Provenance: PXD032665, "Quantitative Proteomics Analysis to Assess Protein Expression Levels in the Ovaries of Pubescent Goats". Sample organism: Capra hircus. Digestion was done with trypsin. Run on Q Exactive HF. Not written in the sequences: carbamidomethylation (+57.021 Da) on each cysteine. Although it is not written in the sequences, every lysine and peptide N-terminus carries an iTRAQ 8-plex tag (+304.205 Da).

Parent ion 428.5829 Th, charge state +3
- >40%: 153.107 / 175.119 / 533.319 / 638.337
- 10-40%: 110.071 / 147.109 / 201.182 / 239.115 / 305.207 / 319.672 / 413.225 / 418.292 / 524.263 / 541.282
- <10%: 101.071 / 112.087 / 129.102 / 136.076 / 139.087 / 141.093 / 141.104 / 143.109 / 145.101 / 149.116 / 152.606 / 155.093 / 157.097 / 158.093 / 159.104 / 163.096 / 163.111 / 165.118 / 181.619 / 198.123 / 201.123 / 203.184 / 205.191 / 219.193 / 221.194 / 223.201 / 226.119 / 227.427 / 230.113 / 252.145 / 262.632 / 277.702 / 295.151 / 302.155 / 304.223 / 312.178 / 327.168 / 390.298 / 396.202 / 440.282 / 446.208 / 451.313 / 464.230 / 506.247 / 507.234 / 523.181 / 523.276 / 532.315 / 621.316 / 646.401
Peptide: LDLPQTHR [very strong]
Precursor error: -2.5 ppm; Share of listed intensity explained: 59%; Cleavages seen: 7 of 7; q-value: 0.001; Protein: tRNA endonuclease ANKZF1 (ANKZF1, A0A452FQ20); Protein's organism: Capra hircus; Measured neutral mass: 1282.727 Da; Stretches of unproven order: none
What each peak is:
immonium Q 101.071
immonium H 110.071
immonium R-NH3 112.087
y1-NH3 158.093
y1 175.119
int. PQ-CO 198.123
int. PQ 226.119
int. QT 230.113
int. TH 239.115
y4-NH3^2+ 262.632
y2-NH3 295.151
y2 312.178
y5^2+ 319.672
int. PQT 327.168
a1 390.298
y3-NH3 396.202
y3 413.225
b1 418.292
y4-H2O 523.276
b2 533.319
y4 541.282
y5-NH3 621.316
y5 638.337
b3 646.401